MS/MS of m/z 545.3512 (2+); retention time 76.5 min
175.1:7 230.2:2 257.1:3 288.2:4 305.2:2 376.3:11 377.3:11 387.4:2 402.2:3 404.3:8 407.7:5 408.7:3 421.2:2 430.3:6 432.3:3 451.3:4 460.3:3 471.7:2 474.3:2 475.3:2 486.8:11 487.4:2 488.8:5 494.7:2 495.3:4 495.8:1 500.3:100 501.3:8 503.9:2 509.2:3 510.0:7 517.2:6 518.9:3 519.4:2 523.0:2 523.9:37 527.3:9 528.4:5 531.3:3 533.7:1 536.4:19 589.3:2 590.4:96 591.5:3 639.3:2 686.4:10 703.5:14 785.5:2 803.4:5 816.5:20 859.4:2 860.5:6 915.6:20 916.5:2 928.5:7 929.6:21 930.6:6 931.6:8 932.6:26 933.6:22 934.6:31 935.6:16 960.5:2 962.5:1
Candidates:
1) (+304.21)-VADLLVR - 99%
PTMs: a TMTpro tag on the N-terminus; Chemical formula: C43[13C]7H89N11[15N]2O13; Monoisotopic mass: 1088.6878 Da; Matched intensity: 51%; Cleavages seen: 6 of 6
Labelled peaks: 175.1 [y(1)], 257.1 [y(2)-17], 376.3 [a(1)], 387.4 [y(3)], 404.3 [b(1)], 475.3 [b(2)], 500.3 [y(4)], 501.3 [y(4) 13C], 536.4 [parent-18^2+], 590.4 [b(3)], 591.5 [b(3) 13C], 686.4 [y(6)], 703.5 [b(4)], 816.5 [b(5)], 915.6 [b(6)], 916.5 [b(6) 13C]

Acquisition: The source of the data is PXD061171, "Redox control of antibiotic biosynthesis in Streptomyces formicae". Sample origin: Streptomyces formicae. Sample details: material: whole-cell biomass; medium: SFM agar; time: 5 days growth. Digestion of the proteins employed trypsin. Measured on Orbitrap Eclipse (CID). MS2 resolution: low (0.5 m/z tolerance).